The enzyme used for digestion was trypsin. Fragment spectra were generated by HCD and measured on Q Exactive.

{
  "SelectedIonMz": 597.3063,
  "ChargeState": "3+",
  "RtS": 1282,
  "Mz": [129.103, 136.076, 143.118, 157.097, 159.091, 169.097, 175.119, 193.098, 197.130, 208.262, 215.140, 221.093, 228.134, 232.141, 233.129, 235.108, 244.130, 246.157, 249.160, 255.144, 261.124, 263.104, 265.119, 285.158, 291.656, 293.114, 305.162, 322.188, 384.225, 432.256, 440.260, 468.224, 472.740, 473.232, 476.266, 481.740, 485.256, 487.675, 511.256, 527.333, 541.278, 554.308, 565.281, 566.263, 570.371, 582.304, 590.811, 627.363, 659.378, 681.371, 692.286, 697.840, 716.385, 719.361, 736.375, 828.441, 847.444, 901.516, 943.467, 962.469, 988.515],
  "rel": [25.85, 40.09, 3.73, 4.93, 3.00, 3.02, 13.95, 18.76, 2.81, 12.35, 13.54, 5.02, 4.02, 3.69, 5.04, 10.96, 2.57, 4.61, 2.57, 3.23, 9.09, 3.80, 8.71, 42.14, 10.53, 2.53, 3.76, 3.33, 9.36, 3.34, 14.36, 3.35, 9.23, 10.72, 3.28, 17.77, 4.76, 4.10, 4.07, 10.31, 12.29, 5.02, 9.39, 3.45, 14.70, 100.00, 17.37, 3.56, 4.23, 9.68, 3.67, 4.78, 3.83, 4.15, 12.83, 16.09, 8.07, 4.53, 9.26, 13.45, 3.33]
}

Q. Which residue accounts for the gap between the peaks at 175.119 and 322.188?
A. Peak-to-peak difference 147.069; matches phenylalanine (F), residue mass 147.068.

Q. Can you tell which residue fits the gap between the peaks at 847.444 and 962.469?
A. The peaks are 115.025 apart, matching aspartate (D) with residue mass 115.027.

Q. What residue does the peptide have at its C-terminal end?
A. R, that is, arginine.

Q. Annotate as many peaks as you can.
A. 175.12: y1 +R; 322.19: y2 +F; 485.26: y3 +Y; 582.30: y4 +P; 291.66: y4²⁺; 681.37: y5 +V; 828.44: y6 +F; 943.47: y7 +D; 221.09: b2 +GY; 476.27: b4 +VR; 847.44: b7 +ENK; 962.47: b8 +D; 481.74: b8²⁺; 305.16: y2-NH3; 468.22: y3-NH3; 565.28: y4-NH3; 473.23: b8-NH3²⁺; 193.10: a2; 197.13: internal-VP; 233.13: internal-PY-CO; 235.11: internal-DF-CO; 244.13: internal-KD; 261.12: internal-PY; 263.10: internal-DF; 136.08: imm Y

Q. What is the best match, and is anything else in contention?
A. GYVRENKDFVPYFR [0.99]

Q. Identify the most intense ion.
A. The ion observed at m/z 582.304 is y4. It represents the last 4 residues (PYFR), charge 1+.

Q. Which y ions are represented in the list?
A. y1, y2, y3, y4, y5, y6 and y7.